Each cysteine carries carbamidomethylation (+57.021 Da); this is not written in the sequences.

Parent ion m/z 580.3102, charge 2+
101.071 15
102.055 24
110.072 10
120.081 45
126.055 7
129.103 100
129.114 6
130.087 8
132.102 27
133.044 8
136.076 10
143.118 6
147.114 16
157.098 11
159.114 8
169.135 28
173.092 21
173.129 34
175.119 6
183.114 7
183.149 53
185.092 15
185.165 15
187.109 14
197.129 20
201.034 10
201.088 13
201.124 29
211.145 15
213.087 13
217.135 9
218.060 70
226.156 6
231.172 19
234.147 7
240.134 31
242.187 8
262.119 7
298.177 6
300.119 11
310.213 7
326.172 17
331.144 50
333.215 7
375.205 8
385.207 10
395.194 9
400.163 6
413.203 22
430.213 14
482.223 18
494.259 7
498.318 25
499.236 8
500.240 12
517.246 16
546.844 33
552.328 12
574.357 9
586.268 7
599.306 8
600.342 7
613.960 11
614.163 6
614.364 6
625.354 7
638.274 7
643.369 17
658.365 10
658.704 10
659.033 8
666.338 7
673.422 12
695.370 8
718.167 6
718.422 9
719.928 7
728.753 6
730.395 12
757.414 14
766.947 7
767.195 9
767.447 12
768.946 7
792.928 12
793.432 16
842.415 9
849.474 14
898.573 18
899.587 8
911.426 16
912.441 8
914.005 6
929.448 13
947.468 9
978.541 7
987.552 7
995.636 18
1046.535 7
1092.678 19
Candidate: GCIVSPDLSVL
Conf.: very strong
Modifications: only the fixed ones
Formula: C50H86N12O17S
Theoretical neutral mass: 1158.5955 Da
Share of listed intensity explained: 19%
Bonds covered: 7 of 10
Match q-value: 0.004
Neutral mass: 1158.606 Da
Specificity: one end was not made by the enzyme
Peak assignments:
132.102: y1
231.172: y2
643.369: y6
730.395: y7
218.060: b2
331.144: b3
430.213: b4
517.246: b5
842.415: b8
929.448: b9
625.354: y6-H2O
499.236: b5-H2O
911.426: b9-H2O
133.044: C(cam) immonium

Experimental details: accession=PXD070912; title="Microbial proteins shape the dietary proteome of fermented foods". Sample conditions: material: tempeh; extract: SDS lysate, S-Trap tryptic peptides. Enzymatic digestion was performed using trypsin. The spectra come from Orbitrap Exploris 480, and fragmentation was by HCD.